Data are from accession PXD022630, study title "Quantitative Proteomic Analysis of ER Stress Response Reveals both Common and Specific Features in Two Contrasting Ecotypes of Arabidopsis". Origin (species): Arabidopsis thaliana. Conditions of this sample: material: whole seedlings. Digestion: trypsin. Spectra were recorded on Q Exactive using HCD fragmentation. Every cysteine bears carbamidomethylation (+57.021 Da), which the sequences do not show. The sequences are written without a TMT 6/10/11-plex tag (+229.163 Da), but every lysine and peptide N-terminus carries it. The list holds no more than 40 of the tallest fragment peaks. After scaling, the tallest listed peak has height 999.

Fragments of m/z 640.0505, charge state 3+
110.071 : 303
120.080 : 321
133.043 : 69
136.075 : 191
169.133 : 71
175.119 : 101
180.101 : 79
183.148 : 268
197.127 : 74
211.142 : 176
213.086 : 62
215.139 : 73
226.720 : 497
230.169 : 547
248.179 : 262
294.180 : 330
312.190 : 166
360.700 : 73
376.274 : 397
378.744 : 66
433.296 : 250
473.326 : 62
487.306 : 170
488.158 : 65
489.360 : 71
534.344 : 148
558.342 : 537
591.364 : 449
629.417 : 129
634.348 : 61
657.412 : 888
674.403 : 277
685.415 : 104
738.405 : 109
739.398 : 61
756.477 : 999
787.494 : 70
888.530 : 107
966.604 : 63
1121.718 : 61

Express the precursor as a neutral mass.
Computed: 1917.130 Da. Method: (m/z − 1.00728) × 3.

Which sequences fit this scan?
TGVAVVPITLM[Oxidation]GTGK
Posterior probability: 99%
Not ruled out: none in contention

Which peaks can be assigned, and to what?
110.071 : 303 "n/a"
120.080 : 321 "n/a"
133.043 : 69 "n/a"
136.075 : 191 "n/a"
169.133 : 71 "int(VP-CO)"
175.119 : 101 "n/a"
180.101 : 79 "n/a"
183.148 : 268 "int(PI-CO)"
197.127 : 74 "int(VP)"
211.142 : 176 "int(PI)"
213.086 : 62 "n/a"
215.139 : 73 "int(IT)"
226.720 : 497 "n/a"
230.169 : 547 "intact tag"
248.179 : 262 "n/a"
294.180 : 330 "int(PIT-H2O)"
312.190 : 166 "int(PIT)"
360.700 : 73 "y5-H2O(2+)"
376.274 : 397 "y1"
378.744 : 66 "n/a"
433.296 : 250 "y2"
473.326 : 62 "n/a"
487.306 : 170 "b3"
488.158 : 65 "n/a"
489.360 : 71 "n/a"
534.344 : 148 "y3"
558.342 : 537 "b4"
591.364 : 449 "y4"
629.417 : 129 "a5"
634.348 : 61 "n/a"
657.412 : 888 "b5"
674.403 : 277 "y5-CH4SO"
685.415 : 104 "n/a"
738.405 : 109 "y5"
739.398 : 61 "y5 13C"
756.477 : 999 "b6"
787.494 : 70 "y6-CH4SO"
888.530 : 107 "y7-CH4SO"
966.604 : 63 "n/a"
1121.718 : 61 "n/a"

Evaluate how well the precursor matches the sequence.
The mass error is -4.1 ppm, as the calculated m/z is 640.0531.